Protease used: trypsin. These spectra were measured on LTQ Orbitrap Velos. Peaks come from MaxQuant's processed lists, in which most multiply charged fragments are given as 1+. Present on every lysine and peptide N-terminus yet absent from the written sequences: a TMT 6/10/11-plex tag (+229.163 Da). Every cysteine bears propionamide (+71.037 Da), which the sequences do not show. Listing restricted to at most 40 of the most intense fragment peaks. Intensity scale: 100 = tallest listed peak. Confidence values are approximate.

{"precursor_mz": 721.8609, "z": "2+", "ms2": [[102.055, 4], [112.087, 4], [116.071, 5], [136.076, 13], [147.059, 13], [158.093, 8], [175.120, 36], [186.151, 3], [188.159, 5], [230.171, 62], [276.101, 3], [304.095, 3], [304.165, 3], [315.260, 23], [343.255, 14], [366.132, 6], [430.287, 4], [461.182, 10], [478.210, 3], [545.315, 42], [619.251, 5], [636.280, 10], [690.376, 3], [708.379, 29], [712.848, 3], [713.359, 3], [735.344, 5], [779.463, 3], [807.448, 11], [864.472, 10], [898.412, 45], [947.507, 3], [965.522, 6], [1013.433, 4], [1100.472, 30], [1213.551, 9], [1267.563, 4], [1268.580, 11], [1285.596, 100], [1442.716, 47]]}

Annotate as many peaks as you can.
m/z 102.06: imm E
m/z 112.09: imm R-NH3
m/z 136.08: imm Y
m/z 158.09: y1-NH3
m/z 175.12: y1
m/z 230.17: whole tag
m/z 276.10: internal TC
m/z 304.10: internal CE
m/z 304.17: y2
m/z 315.26: a1
m/z 343.26: b1
m/z 366.13: internal SDY
m/z 430.29: b2
m/z 461.18: y3-NH3
m/z 478.21: y3
m/z 545.32: b3
m/z 619.25: y5-NH3
m/z 636.28: y5
m/z 708.38: b4
m/z 735.34: y6
m/z 807.45: b5
m/z 864.47: b6
m/z 898.41: y7
m/z 947.51: b7-H2O
m/z 965.52: b7
m/z 1013.43: y8
m/z 1100.47: y9
m/z 1442.72: precursor

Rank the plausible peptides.
* ISDYVGTCER (99%)